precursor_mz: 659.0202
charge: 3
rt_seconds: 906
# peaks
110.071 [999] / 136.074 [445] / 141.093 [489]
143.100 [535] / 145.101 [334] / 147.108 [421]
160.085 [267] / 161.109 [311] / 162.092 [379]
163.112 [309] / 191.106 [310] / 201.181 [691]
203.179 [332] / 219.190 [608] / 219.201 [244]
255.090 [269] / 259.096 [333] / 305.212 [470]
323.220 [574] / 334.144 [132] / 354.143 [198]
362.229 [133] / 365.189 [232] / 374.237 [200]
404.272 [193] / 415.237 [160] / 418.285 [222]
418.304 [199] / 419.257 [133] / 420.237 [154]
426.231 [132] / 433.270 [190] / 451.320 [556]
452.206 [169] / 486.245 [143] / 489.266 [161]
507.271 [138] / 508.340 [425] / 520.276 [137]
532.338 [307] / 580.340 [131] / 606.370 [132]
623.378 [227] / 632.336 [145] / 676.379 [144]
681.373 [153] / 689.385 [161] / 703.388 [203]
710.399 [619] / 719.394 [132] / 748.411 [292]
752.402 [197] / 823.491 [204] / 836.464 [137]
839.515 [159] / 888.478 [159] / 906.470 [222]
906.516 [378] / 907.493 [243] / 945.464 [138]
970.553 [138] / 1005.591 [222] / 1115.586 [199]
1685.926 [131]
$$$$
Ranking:
#1 (itraq8)-LNTDTGVM(ox)LSDGK(itraq8): 0.99
PTMs: an iTRAQ 8-plex tag on the N-terminus, oxidation on M8 and an iTRAQ 8-plex tag on K13
Mass error: -8.4 ppm
Matched intensity: 24%
Bond coverage: 9 of 12
Protein match: Alcohol dehydrogenase 1 (Ahy_B08g094338, A0A444Y8L6)
Location: 121-133
Taxon: Arachis hypogaea
Neutral mass: 1974.039 Da
Order not fixed by the main ion series: T3-D4, T5-G6, V7-M8
Ions assigned:
ion	m/z
cleaved tag	305.212
b1	418.304
y1	451.320
y2	508.340
b2	532.338
y3	623.378
y4	710.399
b4	748.411
y5	823.491
b6-H2O	888.478
b6	906.470
y6-CH4SO	906.516
y7-CH4SO	1005.591

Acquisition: This sample is of Arachis hypogaea origin. Sample conditions: run type: fraction series; material: shell; extract: high-pH reversed-phase peptide fraction; itraq channels: mixed treatment conditions. Proteolysis was carried out with trypsin. Data acquired on TripleTOF 5600.